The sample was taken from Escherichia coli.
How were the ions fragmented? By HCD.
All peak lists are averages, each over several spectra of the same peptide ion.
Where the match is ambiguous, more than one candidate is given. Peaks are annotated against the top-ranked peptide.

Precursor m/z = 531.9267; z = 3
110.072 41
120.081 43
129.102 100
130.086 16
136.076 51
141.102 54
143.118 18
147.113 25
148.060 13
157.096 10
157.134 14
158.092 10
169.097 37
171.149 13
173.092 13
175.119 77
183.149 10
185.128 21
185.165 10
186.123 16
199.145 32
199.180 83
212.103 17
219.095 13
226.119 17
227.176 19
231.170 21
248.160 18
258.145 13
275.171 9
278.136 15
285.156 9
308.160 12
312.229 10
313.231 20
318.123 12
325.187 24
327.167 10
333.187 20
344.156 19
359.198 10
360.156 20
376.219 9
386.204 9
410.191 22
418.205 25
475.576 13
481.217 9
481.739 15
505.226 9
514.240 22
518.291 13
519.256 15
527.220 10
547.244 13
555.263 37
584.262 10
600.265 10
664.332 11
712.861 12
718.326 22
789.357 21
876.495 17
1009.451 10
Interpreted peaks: 110.07 immonium H, 136.08 immonium Y, 158.09 y1-17, 175.12 y1, 199.18 a2, 227.18 b2, 278.14 y4(2+), 418.21 y3, 505.23 y8(2+), 547.24 y9-17(2+), 555.26 y4, 584.26 y10(2+), 718.33 y5, 789.36 y6, 1009.45 y8
Candidates, best first:
- LIP[Dioxidation]AGTGYAYHQDR [0.99]
Modifications: dioxidation on P3; Explained intensity: 33%; Taxon: Escherichia coli; Order not fixed by the main ion series: P3-A4, G5-T6, G7-Y8, Q12-D13